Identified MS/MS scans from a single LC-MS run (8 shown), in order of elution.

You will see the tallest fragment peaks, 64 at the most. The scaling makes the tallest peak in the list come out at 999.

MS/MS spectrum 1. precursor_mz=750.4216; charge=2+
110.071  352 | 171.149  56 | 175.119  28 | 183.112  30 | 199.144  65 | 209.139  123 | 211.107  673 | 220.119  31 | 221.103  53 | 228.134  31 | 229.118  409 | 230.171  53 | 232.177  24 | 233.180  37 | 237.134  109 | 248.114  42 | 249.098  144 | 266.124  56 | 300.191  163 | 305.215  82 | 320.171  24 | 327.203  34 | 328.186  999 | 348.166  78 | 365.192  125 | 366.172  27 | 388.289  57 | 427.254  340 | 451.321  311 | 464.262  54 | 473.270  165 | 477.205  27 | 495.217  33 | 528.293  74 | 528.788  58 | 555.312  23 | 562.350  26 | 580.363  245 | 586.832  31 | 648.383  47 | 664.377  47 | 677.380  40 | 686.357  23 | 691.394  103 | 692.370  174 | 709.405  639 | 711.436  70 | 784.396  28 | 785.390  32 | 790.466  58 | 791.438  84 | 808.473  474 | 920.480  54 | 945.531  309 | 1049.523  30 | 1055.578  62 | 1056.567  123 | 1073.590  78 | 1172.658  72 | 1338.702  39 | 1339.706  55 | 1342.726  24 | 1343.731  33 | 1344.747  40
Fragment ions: 451.321: y1 +K[+304.2071]; 580.363: y2 +E; 709.405: y3 +E; 808.473: y4 +V; 945.531: y5 +H; 473.270: y5++; 1073.590: y6 +Q; 1172.658: y7 +V; 586.832: y7++; 229.118: b2 +[+42.0106]-SV; 328.186: b3 +V; 427.254: b4 +V; 555.312: b5 +Q; 692.370: b6 +H; 791.438: b7 +V; 920.480: b8 +E; 1049.523: b9 +E; 562.350: y2-H2O; 691.394: y3-H2O; 790.466: y4-H2O; 464.262: y5-H2O++; 1055.578: y6-H2O; 1056.567: y6-NH3; 528.293: y6-H2O++; 528.788: y6-NH3++; 211.107: b2-H2O; 300.191: a3; 664.377: a6; 171.149: internal-VV-CO; 199.144: internal-VV; 209.139: internal-HV-CO; 228.134: internal-VQ; 237.134: internal-HV; 266.124: internal-QH; 327.203: internal-VVQ; 365.192: internal-VQH; 495.217: internal-HVEE; 110.071: imm(H); 305.215: cleaved tag
Suggested sequence: [+42.0106]-SVVVQHVEEK[+304.2071] (very strong)
Modified residues: acetylation on the N-terminus and a TMTpro tag on K10; Precursor mass error: -2.0 ppm; Protein: Coiled-coil domain-containing protein 71 (CCDC71, Q8IV32); Observed mass: 1498.829 Da

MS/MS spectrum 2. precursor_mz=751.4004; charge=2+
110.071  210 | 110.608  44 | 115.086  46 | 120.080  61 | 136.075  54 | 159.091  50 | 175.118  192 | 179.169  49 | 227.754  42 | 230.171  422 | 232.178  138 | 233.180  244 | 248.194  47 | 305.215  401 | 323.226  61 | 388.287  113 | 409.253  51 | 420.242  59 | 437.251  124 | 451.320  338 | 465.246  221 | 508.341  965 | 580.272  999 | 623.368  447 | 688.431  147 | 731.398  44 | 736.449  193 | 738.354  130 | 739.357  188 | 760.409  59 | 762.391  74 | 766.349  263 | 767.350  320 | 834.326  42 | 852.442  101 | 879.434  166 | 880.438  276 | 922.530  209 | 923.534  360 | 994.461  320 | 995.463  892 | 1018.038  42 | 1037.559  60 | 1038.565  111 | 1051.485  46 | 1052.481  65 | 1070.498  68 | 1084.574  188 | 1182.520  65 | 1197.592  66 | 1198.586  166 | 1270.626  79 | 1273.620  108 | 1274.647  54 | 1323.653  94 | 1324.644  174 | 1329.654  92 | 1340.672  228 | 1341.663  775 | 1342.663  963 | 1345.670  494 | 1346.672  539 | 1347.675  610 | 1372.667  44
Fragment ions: 451.320: y1 +K[+304.2071]; 508.341: y2 +G; 623.368: y3 +D; 736.449: y4 +L; 922.530: y5 +W; 1037.559: y6 +D; 465.246: b1 +[+304.2071]-C[+57.0215]; 580.272: b2 +D; 766.349: b3 +W; 879.434: b4 +L; 994.461: b5 +D; 1051.485: b6 +G; 437.251: a1; 738.354: a3; 159.091: imm(W); 305.215: cleaved tag
Suggested sequence: [+304.2071]-C[+57.0215]DWLDGK[+304.2071] (very strong)
Modified residues: a TMTpro tag on the N-terminus, carbamidomethylation on C1 and a TMTpro tag on K7; Precursor mass error: -2.0 ppm; Protein: Peptidyl-prolyl cis-trans isomerase H (PPIH, O43447); Observed mass: 1500.786 Da

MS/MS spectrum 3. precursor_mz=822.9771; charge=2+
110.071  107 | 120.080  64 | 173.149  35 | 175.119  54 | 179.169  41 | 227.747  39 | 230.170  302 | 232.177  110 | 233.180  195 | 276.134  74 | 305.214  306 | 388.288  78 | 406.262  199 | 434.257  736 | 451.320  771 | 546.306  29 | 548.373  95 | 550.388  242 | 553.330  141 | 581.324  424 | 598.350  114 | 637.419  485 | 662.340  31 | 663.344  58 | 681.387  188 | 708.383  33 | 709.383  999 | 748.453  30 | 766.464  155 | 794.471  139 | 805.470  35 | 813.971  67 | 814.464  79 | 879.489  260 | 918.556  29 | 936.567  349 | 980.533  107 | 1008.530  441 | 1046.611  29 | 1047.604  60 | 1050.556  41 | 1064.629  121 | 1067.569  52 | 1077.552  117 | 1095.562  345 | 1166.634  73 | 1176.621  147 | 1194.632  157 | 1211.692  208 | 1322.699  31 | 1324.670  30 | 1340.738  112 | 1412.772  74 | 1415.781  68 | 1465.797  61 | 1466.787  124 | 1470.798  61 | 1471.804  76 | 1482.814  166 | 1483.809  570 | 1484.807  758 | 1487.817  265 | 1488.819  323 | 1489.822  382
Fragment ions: 451.320: y1 +K[+304.2071]; 550.388: y2 +V; 637.419: y3 +S; 766.464: y4 +E; 936.567: y6 +LG; 1064.629: y7 +Q; 1211.692: y8 +F; 434.257: b1 +[+304.2071]-E; 581.324: b2 +F; 709.383: b3 +Q; 879.489: b5 +LG; 1008.530: b6 +E; 1095.562: b7 +S; 1194.632: b8 +V; 748.453: y4-H2O; 805.470: y5-H2O; 918.556: y6-H2O; 1046.611: y7-H2O; 1047.604: y7-NH3; 1077.552: b7-H2O; 1176.621: b8-H2O; 406.262: a1; 553.330: a2; 681.387: a3; 980.533: a6; 1067.569: a7; 1166.634: a8; 813.971: parent-H2O++; 814.464: parent-NH3++; 276.134: internal-FQ; 120.080: imm(F); 305.214: cleaved tag
Suggested sequence: [+304.2071]-EFQLGESVK[+304.2071] (very strong)
Modified residues: a TMTpro tag on the N-terminus and a TMTpro tag on K9; Precursor mass error: +1.0 ppm; Observed mass: 1643.940 Da

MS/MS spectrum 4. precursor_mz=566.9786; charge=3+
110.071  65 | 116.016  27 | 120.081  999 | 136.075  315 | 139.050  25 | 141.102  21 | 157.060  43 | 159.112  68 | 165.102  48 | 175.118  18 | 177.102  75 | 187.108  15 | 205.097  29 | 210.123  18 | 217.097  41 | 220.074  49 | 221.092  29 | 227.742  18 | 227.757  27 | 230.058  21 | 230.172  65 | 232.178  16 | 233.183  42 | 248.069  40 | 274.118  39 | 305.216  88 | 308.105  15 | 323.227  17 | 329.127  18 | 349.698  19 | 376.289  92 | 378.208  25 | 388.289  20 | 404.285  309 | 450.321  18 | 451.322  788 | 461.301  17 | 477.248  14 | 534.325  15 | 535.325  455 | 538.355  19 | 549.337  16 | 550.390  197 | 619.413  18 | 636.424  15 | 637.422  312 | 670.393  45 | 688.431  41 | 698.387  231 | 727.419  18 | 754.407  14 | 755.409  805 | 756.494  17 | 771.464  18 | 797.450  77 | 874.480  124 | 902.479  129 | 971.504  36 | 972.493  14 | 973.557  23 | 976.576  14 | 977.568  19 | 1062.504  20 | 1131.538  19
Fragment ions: 451.322: y1 +K[+304.2071]; 550.390: y2 +V; 637.422: y3 +S; 797.450: y4 +C[+57.0215]; 404.285: b1 +[+304.2071]-V; 535.325: b2 +M; 698.387: b3 +Y; 755.409: b4 +G; 902.479: b5 +F; 1062.504: b6 +C[+57.0215]; 619.413: y3-H2O; 1131.538: b7-H2O; 376.289: a1; 670.393: a3; 727.419: a4; 874.480: a5; 159.112: internal-SV-CO; 177.102: internal-GF-CO; 187.108: internal-SV; 205.097: internal-GF; 220.074: internal-C[+57.0215]S-CO; 221.092: internal-YG; 230.058: internal-C[+57.0215]S-H2O; 248.069: internal-C[+57.0215]S; 308.105: internal-FC[+57.0215]; 120.081: imm(F); 136.075: imm(Y); 305.216: cleaved tag
Suggested sequence: [+304.2071]-VMYGFC[+57.0215]SVK[+304.2071] (very strong)
Modified residues: a TMTpro tag on the N-terminus, carbamidomethylation on C6 and a TMTpro tag on K9; Precursor mass error: +0.6 ppm; Protein: Drebrin (DBN1, Q16643); Observed mass: 1697.914 Da

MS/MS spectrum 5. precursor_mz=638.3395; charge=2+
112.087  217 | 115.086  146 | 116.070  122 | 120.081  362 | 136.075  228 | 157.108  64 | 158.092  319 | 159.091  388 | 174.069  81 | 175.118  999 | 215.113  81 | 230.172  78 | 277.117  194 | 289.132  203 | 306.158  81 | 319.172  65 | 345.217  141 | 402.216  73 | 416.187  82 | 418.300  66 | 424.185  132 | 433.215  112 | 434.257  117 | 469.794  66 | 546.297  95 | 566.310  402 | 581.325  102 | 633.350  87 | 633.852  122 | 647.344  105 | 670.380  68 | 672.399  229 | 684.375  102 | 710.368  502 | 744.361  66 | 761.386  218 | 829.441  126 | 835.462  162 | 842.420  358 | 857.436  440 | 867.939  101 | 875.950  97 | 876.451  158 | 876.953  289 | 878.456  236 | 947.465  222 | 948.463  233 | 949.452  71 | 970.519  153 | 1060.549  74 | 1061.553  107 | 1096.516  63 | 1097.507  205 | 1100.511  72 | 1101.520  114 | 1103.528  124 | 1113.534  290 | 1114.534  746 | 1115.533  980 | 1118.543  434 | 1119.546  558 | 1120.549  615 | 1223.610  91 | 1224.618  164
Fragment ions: 175.118: y1 +R; 306.158: y2 +M; 566.310: y4 +FL; 842.420: y6 +FE; 434.257: b1 +[+304.2071]-E; 581.325: b2 +F; 710.368: b3 +E; 857.436: b4 +F; 970.519: b5 +L; 157.108: y1-H2O; 158.092: y1-NH3; 289.132: y2-NH3; 402.216: y3-NH3; 829.441: a4; 424.185: internal-FEF; 112.087: imm(R-NH3); 120.081: imm(F)
Suggested sequence: [+304.2071]-EFEFLMR (very strong)
Modified residues: a TMTpro tag on the N-terminus; Precursor mass error: -0.7 ppm; Protein: Forkhead box protein K1 (FOXK1, P85037); Observed mass: 1274.664 Da

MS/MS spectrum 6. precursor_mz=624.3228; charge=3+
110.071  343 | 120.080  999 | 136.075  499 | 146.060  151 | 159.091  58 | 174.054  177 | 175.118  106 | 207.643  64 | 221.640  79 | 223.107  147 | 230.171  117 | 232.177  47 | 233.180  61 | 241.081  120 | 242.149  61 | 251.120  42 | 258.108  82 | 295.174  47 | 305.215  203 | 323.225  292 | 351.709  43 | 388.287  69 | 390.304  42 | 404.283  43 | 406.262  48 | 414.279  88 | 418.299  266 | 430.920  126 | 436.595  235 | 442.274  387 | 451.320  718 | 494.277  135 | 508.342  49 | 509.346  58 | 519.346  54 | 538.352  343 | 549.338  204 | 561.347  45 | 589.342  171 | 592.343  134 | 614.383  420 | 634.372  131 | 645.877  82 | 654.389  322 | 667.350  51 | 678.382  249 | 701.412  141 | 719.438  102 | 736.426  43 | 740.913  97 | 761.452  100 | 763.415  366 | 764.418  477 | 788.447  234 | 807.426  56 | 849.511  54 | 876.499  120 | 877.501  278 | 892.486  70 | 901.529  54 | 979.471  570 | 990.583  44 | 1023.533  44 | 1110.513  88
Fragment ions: 451.320: y1 +K[+304.2071]; 614.383: y2 +Y; 761.452: y3 +F; 892.486: y4 +M; 418.299: b1 +[+304.2071]-L; 549.338: b2 +M; 678.382: b3 +E; 807.426: b4 +E; 979.471: b6 +GD; 1110.513: b7 +M; 390.304: a1; 120.080: imm(F); 136.075: imm(Y); 305.215: cleaved tag
Suggested sequence: [+304.2071]-LMEEGDMFYK[+304.2071] (very strong)
Modified residues: a TMTpro tag on the N-terminus and a TMTpro tag on K10; Precursor mass error: -1.9 ppm; Protein: Protein TANC2 (TANC2, Q9HCD6); Observed mass: 1869.947 Da

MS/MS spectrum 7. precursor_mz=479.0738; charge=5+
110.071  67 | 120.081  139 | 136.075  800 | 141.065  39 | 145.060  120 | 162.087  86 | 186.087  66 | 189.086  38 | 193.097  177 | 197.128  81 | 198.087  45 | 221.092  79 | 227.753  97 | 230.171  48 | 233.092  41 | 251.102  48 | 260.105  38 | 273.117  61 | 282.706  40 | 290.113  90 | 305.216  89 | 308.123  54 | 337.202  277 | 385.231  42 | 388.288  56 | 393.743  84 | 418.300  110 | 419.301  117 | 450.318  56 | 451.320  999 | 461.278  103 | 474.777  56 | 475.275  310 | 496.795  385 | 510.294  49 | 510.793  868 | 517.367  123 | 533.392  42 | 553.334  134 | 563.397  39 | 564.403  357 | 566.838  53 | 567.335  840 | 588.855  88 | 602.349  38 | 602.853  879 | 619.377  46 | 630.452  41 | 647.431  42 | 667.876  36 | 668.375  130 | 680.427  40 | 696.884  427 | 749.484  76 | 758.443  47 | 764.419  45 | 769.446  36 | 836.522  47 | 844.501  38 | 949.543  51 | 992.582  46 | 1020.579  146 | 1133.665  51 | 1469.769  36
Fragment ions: 451.320: y1 +K[+304.2071]; 564.403: y2 +L; 282.706: y2++; 749.484: y4 +GQ; 836.522: y5 +S; 337.202: b3++ +[+304.2071]-RPD; 393.743: b4++ +L; 949.543: b5 +Y; 475.275: b5++; 1020.579: b6 +A; 510.793: b6++; 1133.665: b7 +L; 567.335: b7++; 602.853: b8++ +A; 668.375: b9++ +M; 696.884: b10++ +G; 769.446: b4-NH3; 385.231: b4-NH3++; 992.582: a6; 145.060: internal-SG; 186.087: internal-GQ; 193.097: internal-GY-CO; 221.092: internal-GY; 233.092: internal-YS-H2O; 251.102: internal-YS; 260.105: internal-AMG; 273.117: internal-SGQ; 290.113: internal-GYS-H2O; 308.123: internal-GYS; 461.278: internal-LYAL; 136.075: imm(Y); 305.216: cleaved tag
Suggested sequence: [+304.2071]-RPDLYALAMGYSGQLK[+304.2071] (very strong)
Modified residues: a TMTpro tag on the N-terminus and a TMTpro tag on K16; Precursor mass error: +2.0 ppm; Protein: THO complex subunit 2 (THOC2, Q8NI27); Observed mass: 2390.333 Da

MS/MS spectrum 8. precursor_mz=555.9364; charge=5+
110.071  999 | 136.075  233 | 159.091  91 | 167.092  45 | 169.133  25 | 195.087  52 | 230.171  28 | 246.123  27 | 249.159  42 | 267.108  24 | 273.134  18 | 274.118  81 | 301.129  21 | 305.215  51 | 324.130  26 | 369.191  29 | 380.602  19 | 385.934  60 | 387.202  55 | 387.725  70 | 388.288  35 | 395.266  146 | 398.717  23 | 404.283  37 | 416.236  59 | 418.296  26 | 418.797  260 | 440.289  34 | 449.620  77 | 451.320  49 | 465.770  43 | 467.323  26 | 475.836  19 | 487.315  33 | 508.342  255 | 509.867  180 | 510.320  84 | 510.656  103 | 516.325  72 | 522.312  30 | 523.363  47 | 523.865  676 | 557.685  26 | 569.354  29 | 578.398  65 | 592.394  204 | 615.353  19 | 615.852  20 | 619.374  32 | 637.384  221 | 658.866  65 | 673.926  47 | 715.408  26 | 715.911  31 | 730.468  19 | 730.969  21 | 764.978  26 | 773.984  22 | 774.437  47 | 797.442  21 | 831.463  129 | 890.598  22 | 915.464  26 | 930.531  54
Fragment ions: 451.320: y1 +K[+304.2071]; 508.342: y2 +G; 637.384: y3 +E; 774.437: y4 +H; 387.725: y4++; 831.463: y5 +G; 416.236: y5++; 930.531: y6 +V; 465.770: y6++; 522.312: y7++ +L; 615.353: y8++ +W; 658.866: y9++ +S; 715.408: y10++ +I; 404.283: b1 +[+304.2071]-V; 418.797: b2++ +K[+304.2071]; 467.323: b3++ +P; 523.865: b4++ +L; 592.394: b5++ +H; 395.266: b5+++; 673.926: b6++ +Y; 449.620: b6+++; 730.468: b7++ +I; 487.315: b7+++; 773.984: b8++ +S; 516.325: b8+++; 619.374: y3-H2O; 764.978: b8-H2O++; 167.092: internal-GH-CO; 195.087: internal-GH; 246.123: internal-SW-CO; 267.108: internal-HE; 273.134: internal-HY-CO; 274.118: internal-SW; 301.129: internal-HY; 324.130: internal-GHE; 369.191: internal-ISW-H2O; 387.202: internal-ISW; 110.071: imm(H); 136.075: imm(Y); 159.091: imm(W); 305.215: cleaved tag; 615.852: y8++ isotope; 715.911: y10++ isotope; 730.969: b7++ isotope
Suggested sequence: [+304.2071]-VK[+304.2071]PLHYISWLVGHEGK[+304.2071] (very strong)
Modified residues: a TMTpro tag on the N-terminus, a TMTpro tag on K2 and a TMTpro tag on K16; Precursor mass error: +1.4 ppm; Protein: Nardilysin (NRDC, O43847); Observed mass: 2774.646 Da

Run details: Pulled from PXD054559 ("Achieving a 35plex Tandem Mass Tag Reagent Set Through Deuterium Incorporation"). Source organism: Homo sapiens. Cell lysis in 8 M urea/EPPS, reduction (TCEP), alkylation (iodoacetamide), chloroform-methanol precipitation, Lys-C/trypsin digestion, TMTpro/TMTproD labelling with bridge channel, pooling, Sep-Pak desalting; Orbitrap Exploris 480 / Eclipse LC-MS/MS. The sample: material: cells. The digestion used trypsin. These are HCD spectra.